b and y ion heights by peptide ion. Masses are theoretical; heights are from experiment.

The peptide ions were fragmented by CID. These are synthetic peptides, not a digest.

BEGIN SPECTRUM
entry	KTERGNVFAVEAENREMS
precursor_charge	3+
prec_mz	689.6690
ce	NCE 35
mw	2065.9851
m/z,norm. int.,ion
230.150,0.39,b2
237.090,2.17,y2
258.150,0.33,b4++
286.661,0.13,b5++
359.193,0.55,b3
366.133,1.27,y3
383.163,0.69,y6++
393.217,1.17,b7++
466.751,5.07,b8++
483.203,0.78,y8++
502.270,14.00,b9++
515.294,1.55,b4
522.234,4.14,y4
532.737,1.96,y9++
551.804,23.56,b10++
568.256,7.42,y10++
572.315,2.10,b5
616.325,40.91,b11++
636.277,23.93,y5
641.790,3.77,y11++
651.844,25.60,b12++
691.324,0.16,y12++
716.365,13.70,b13++
748.346,2.80,y13++
765.320,18.28,y6
773.386,7.98,b14++
776.857,0.39,y14++
785.426,2.55,b7
836.357,23.90,y7
851.437,16.27,b15++
854.907,1.32,y15++
915.958,100.00,b16++
919.429,3.48,y16++
932.495,3.44,b8
965.399,18.18,y8
969.952,21.62,y17++
981.479,29.20,b17++
1003.532,5.69,b9
1064.468,5.29,y9
1102.600,3.07,b10
1135.505,2.85,y10
1231.643,0.88,b11
1282.573,0.61,y11
1302.680,0.14,b12
1495.685,0.06,y13
END SPECTRUM

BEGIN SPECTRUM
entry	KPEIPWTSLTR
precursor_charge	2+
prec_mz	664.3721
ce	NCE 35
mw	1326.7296
m/z,norm. int.,ion
226.155,7.15,b2
276.167,0.54,y2
283.171,0.15,b5++
289.169,0.14,y5++
355.198,2.22,b3
376.211,0.18,b6++
382.208,0.16,y6++
389.251,0.71,y3
430.735,5.03,y7++
468.282,22.50,b4
470.250,0.65,b8++
476.283,1.75,y4
487.277,2.54,y8++
526.792,0.17,b9++
551.798,0.43,y9++
565.334,1.09,b5
577.316,3.93,b10++
577.330,3.93,y5
600.325,31.79,y10++
751.414,1.09,b6
763.410,2.87,y6
852.461,1.31,b7
860.462,100.00,y7
939.493,0.30,b8
973.547,15.76,y8
1052.578,0.83,b9
1102.589,18.42,y9
1153.625,2.18,b10
1199.642,17.33,y10
END SPECTRUM

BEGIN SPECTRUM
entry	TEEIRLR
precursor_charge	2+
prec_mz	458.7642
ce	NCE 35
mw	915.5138
m/z,norm. int.,ion
175.119,21.67,y1
231.098,21.79,b2
279.198,99.51,y4++
288.203,15.58,y2
343.719,100.00,y5++
360.140,11.48,b3
371.708,0.24,b6++
408.240,9.64,y6++
444.304,6.07,y3
473.224,1.00,b4
557.388,8.10,y4
629.325,18.73,b5
686.431,10.60,y5
742.409,20.01,b6
815.473,0.47,y6
END SPECTRUM

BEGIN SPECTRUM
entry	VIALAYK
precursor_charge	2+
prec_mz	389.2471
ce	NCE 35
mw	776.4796
m/z,norm. int.,ion
147.113,0.56,y1
213.160,28.47,b2
283.171,0.17,y5++
284.197,4.19,b3
310.176,1.08,y2
339.713,0.73,y6++
381.213,4.86,y3
397.281,0.44,b4
468.318,0.82,b5
494.297,5.48,y4
565.334,100.00,y5
631.381,0.54,b6
678.419,4.48,y6
END SPECTRUM

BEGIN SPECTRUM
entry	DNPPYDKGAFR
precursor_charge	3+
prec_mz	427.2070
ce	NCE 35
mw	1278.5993
m/z,norm. int.,ion
175.119,0.10,y1
197.116,0.08,y3++
225.627,0.12,y4++
230.077,11.98,b2
289.674,0.27,y5++
322.187,0.55,y2
327.130,0.33,b3
347.188,0.28,y6++
393.224,0.37,y3
415.688,20.09,b7++
424.183,0.02,b4
428.719,0.09,y7++
444.198,0.02,b8++
450.246,0.46,y4
477.246,6.94,y8++
479.717,0.16,b9++
525.772,100.00,y9++
578.341,0.13,y5
582.793,0.11,y10++
587.246,0.10,b5
693.368,0.03,y6
702.273,0.10,b6
830.368,0.02,b7
END SPECTRUM